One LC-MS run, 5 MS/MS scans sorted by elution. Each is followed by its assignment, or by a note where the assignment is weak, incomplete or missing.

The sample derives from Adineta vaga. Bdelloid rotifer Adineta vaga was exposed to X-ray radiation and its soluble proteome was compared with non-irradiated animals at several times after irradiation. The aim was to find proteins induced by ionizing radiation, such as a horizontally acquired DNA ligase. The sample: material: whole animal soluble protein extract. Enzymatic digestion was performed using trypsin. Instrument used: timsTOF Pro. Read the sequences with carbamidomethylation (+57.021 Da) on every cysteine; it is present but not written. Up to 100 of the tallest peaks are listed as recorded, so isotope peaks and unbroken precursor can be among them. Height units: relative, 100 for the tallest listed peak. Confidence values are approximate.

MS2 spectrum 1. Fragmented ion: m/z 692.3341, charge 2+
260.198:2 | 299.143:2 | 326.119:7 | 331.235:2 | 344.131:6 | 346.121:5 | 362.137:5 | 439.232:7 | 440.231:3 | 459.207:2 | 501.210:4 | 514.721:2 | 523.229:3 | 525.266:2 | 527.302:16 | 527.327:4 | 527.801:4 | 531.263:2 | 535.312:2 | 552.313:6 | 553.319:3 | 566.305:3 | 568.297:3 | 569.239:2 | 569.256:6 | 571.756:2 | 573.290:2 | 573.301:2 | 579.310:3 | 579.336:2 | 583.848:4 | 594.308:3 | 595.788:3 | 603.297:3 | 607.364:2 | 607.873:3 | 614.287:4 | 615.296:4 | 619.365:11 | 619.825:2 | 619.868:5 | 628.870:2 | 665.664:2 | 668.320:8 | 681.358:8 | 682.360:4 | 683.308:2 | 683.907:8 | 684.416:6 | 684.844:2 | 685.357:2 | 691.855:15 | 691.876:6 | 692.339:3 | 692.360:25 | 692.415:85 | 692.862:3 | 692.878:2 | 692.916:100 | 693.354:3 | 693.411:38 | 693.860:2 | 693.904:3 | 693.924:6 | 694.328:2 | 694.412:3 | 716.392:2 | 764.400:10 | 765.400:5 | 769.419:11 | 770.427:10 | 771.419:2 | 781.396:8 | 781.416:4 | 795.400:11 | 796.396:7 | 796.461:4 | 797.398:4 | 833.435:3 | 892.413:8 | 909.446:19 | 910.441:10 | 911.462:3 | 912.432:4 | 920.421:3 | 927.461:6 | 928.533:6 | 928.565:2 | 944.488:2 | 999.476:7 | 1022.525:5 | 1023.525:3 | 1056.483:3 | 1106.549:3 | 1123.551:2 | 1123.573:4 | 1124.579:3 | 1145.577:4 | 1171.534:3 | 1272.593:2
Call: no reliable match
Precursor neutral mass: 1382.654 Da

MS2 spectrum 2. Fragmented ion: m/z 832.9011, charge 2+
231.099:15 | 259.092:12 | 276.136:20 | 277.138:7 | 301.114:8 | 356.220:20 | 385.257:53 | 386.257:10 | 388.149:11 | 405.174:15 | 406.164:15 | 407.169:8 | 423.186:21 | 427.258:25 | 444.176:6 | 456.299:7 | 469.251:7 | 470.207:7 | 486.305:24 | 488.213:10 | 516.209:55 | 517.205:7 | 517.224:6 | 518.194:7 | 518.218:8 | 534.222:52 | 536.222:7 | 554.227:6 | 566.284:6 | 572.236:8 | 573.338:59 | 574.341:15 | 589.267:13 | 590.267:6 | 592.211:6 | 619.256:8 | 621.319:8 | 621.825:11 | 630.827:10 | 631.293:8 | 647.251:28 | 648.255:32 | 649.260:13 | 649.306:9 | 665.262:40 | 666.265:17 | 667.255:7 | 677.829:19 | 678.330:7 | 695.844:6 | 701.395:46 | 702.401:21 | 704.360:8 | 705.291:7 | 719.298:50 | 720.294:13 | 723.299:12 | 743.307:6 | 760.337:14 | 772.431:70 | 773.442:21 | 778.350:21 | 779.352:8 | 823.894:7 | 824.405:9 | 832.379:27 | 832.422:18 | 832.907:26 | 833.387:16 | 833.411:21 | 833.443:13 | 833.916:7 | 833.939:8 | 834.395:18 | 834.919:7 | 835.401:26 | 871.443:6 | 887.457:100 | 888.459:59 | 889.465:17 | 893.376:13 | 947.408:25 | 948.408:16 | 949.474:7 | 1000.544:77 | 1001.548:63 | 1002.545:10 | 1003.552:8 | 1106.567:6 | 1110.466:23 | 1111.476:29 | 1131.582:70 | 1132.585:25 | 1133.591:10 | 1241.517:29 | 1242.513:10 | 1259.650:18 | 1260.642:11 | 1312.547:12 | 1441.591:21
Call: EEFQMLDAQSTPLR - 0.99
Share of listed intensity explained: 61%
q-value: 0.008
Precursor neutral mass: 1663.788 Da
Labelled peaks: a2 at 231.099; b2 at 259.092; int. FQ at 276.136; int. FQ isotope at 277.138; y3 at 385.257; y3 isotope at 386.257; b3-H2O at 388.149; b3 at 406.164; b3 isotope at 407.169; y4 at 486.305; b4-H2O at 516.209; b4-NH3 at 517.205; b4 at 534.222; int. EFQM at 536.222; y5 at 573.338; y5 isotope at 574.341; y11-H2O^2+ at 621.319; y11-NH3^2+ at 621.825; b5-H2O at 647.251; b5 at 665.262; b5 isotope at 666.265; y6 at 701.395; y6 isotope at 702.401; b6-H2O at 760.337; y7 at 772.431; b6 at 778.350; b6 isotope at 779.352; prec-H2O^2+ at 823.894; prec-NH3^2+ at 824.405; prec^2+ at 832.907; prec^2+ isotope at 833.411; prec^2+ 2nd isotope at 833.916; y8 at 887.457; y8 isotope at 888.459; y8 2nd isotope at 889.465; b7 at 893.376; y9 at 1000.544; y9 isotope at 1001.548; y9 2nd isotope at 1002.545; y9 3rd isotope at 1003.552; y10 at 1131.582; y10 isotope at 1132.585; y10 2nd isotope at 1133.591; y11 at 1259.650

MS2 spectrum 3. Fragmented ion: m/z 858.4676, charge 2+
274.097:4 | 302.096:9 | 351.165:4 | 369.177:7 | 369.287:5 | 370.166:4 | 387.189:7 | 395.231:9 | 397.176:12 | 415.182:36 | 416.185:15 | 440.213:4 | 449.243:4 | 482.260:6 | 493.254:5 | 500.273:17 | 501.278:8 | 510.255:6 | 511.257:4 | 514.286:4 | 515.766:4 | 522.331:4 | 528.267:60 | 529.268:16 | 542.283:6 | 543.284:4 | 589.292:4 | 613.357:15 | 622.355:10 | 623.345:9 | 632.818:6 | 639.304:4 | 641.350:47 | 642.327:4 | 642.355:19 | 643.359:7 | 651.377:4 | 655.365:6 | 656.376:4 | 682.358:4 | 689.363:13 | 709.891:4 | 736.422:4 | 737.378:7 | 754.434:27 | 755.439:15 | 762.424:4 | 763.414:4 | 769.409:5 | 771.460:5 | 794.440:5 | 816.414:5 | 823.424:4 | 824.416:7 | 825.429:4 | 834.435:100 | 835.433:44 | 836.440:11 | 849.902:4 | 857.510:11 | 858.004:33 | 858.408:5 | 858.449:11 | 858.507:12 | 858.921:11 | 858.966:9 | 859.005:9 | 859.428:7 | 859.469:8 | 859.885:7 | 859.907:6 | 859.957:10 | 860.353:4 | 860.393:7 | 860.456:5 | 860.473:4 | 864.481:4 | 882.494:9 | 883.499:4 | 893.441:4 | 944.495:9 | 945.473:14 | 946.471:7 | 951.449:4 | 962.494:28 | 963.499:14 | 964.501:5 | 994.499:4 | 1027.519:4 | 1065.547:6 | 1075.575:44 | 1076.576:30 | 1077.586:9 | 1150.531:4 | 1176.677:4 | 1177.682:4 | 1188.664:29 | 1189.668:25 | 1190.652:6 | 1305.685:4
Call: no confident match
Precursor neutral mass: 1714.921 Da

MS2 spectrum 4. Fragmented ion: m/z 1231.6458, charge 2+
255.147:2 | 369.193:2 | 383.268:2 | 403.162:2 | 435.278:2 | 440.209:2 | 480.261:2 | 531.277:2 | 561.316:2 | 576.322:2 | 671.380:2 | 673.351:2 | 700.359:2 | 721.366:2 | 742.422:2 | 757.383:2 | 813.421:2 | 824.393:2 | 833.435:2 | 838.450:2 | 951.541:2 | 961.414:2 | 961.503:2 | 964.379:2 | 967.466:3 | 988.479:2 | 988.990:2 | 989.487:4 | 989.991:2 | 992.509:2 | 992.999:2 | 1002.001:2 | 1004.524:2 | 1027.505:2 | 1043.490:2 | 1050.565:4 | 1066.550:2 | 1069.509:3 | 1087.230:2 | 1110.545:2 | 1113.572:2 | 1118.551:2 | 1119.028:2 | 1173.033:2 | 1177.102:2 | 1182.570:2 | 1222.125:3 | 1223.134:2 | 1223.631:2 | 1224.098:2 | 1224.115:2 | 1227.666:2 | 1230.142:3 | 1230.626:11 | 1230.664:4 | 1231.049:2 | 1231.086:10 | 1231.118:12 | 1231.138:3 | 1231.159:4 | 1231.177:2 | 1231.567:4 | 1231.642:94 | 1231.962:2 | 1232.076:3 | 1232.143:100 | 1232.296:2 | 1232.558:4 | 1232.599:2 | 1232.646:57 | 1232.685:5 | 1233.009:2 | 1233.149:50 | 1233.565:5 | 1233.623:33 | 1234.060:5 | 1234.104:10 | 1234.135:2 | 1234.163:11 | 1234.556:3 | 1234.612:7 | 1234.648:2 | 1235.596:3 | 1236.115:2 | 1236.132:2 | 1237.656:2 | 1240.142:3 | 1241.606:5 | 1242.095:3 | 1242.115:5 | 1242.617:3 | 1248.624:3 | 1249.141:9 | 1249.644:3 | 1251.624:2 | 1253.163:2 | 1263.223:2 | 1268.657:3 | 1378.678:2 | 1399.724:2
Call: no peptide assigned
Precursor neutral mass: 2461.277 Da

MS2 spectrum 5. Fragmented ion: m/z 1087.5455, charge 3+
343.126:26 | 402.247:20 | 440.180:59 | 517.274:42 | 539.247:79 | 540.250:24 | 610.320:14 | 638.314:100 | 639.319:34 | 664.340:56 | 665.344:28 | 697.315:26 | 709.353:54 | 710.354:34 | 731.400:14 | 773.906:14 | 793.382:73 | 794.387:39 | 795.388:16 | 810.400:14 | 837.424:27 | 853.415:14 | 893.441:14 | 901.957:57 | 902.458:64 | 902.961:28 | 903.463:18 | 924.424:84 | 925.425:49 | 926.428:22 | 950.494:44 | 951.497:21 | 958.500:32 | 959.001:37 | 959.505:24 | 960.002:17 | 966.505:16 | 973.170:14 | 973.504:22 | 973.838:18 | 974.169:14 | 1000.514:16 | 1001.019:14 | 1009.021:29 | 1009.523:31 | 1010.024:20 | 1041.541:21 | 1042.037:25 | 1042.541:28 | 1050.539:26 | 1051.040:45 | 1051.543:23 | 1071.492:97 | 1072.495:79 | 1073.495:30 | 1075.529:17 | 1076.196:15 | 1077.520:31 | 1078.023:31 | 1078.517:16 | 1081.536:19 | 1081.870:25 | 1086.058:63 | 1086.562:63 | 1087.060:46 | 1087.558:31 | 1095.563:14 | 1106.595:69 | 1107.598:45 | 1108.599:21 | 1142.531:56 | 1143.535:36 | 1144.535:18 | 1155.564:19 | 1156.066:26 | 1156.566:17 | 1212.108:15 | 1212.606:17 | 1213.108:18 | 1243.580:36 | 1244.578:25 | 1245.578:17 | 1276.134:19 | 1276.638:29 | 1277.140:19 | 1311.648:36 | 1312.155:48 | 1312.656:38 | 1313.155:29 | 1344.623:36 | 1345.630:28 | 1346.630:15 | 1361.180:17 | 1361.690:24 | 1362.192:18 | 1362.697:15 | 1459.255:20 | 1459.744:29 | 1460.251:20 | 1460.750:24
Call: no reliable match
Precursor neutral mass: 3259.615 Da